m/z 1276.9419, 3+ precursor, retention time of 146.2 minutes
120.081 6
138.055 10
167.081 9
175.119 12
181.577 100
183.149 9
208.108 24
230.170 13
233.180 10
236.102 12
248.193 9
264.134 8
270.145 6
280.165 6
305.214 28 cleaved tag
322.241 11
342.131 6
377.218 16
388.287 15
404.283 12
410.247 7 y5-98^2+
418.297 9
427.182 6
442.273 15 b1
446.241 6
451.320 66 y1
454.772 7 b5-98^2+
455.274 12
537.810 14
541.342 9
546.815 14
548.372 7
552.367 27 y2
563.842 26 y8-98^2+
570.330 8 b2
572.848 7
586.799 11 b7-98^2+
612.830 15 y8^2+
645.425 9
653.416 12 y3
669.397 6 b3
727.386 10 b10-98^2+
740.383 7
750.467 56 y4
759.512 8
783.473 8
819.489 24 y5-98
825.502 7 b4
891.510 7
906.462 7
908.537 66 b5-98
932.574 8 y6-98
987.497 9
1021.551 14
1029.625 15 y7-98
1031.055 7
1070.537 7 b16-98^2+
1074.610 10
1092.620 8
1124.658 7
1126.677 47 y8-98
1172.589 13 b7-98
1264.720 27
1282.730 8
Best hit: (+304.21)-HQVRT(+79.97)PS(+79.97)PLALEDTVELSS(+79.97)PPLS(+79.97)PTTK(+304.21)
Posterior probability: 90%
Also possible: (+304.21)-HQVRT(+79.97)PS(+79.97)PLALEDTVELS(+79.97)SPPLS(+79.97)PTTK(+304.21) (5%)
The doubt is over which residue is modified.
Modified residues: a TMTpro tag on the N-terminus, phosphorylation on T5, phosphorylation on S7, phosphorylation on S19, phosphorylation on S23 and a TMTpro tag on K27 | Elemental formula: C143[13C]14H264N36[15N]4O61P4 | Cleavages seen: 9 of 26 | Neutral mass: 3827.804 Da | Order not shown by the fragments: T5-S19, P20-S23

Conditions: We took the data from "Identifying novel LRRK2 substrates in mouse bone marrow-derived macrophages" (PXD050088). organism=Mus musculus. Recorded for this sample: material: bone marrow-derived macrophages. Protein digestion was performed with trypsin. How were the spectra acquired? On Orbitrap Eclipse, using HCD.